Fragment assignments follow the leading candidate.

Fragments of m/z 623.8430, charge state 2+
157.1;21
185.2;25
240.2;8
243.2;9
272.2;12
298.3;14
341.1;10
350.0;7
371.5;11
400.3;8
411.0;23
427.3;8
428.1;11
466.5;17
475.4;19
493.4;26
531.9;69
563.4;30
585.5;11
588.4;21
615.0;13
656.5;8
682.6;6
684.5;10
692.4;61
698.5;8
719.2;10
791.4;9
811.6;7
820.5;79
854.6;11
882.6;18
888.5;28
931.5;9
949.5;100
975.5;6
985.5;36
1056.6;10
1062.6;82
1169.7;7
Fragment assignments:
272.2 → y2 +PR
400.3 → y3 +Q
563.4 → y4 +Y
692.4 → y5 +E
820.5 → y6 +K
411.0 → y6++
949.5 → y7 +E
475.4 → y7++
1062.6 → y8 +I
531.9 → y8++
588.4 → y9++ +I
185.2 → b2 +AI
298.3 → b3 +I
427.3 → b4 +E
684.5 → b6 +KE
975.5 → b8 +YQ
931.5 → y7-H2O
466.5 → y7-H2O++
157.1 → y1-H2O or a2
615.0 → precursor-H2O++
Proposed peptide: AIIEKEYQPR [0.99]
Modified residues: none
Mass error: -0.2 ppm
Explained intensity: 71%
Bonds covered: 8 of 9
Precursor neutral mass: 1245.671 Da
Order not shown by the fragments: P9-R10

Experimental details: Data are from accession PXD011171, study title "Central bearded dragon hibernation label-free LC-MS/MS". The sample was prepared from Pogona vitticeps. The study profiles transcriptome and proteome changes across the hibernation season in a reptile, the central bearded dragon. Brain, heart and skeletal muscle were taken from three male animals per time point; proteomics compared late hibernation with 2 months post-arousal using label-free quantification. Protease for the digest: trypsin. Recorded on Orbitrap Fusion Lumos. Fragment masses are of low resolution, good to about 0.5 m/z.